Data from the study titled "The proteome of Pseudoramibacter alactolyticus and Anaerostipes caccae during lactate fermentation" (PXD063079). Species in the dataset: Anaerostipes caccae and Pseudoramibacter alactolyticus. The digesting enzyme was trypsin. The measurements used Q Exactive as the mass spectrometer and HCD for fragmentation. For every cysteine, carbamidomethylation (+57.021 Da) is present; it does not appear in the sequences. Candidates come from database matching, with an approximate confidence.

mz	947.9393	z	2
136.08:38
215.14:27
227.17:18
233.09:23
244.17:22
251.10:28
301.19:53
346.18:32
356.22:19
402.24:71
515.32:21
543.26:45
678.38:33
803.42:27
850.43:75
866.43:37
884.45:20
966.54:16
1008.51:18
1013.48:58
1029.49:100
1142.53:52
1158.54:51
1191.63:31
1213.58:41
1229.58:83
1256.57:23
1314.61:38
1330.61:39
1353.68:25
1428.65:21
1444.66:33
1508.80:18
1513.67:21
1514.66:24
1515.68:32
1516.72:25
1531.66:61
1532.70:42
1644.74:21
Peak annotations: none
Putative peptide: no reliable match